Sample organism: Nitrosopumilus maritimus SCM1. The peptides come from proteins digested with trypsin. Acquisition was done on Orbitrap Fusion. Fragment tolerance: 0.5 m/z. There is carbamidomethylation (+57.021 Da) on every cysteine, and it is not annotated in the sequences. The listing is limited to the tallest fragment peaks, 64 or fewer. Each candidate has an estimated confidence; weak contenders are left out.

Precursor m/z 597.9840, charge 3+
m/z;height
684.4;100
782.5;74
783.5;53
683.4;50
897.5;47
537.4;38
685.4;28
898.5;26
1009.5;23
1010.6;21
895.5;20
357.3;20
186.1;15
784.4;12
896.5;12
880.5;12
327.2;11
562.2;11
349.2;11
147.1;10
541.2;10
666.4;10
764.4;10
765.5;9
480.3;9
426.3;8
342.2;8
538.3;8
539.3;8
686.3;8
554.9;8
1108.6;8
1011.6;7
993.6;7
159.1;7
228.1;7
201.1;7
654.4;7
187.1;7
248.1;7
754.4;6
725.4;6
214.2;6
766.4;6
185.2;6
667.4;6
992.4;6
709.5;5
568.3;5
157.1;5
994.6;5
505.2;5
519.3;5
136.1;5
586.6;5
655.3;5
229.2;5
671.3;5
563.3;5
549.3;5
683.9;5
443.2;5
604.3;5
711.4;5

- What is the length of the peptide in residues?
  16 residues long.

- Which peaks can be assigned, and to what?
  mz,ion
147.1,y1
248.1,y2
349.2,y3
480.3,y4
537.4,y5
684.4,y6
783.5,y7
897.5,y8
357.3,b3
568.3,b5
683.4,b6
342.2,b6^2+
782.5,b7
895.5,b8
1009.5,b9
1108.6,b10
554.9,b10^2+
519.3,y5-H2O
880.5,y8-NH3
993.6,y9-NH3
709.5,y13-H2O^2+
214.2,a2
426.3,a4
754.4,a7
666.4,b6-NH3 or y6-H2O
538.3,y5 M+1
685.4,y6 M+1
784.4,y7 M+1
896.5,b8 M+1
898.5,y8 M+1
994.6,y9-NH3 M+1

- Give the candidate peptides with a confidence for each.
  {"KIDPNDVINVFGMTTK": 0.99}

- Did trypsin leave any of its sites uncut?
  Number missed: 1, directly after K1.

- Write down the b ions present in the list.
  b3, b5, b6, b7, b8, b9 and b10.

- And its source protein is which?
  D-alanine--D-alanine ligase (Nmar_1008, A9A3H2), residues 32 to 47.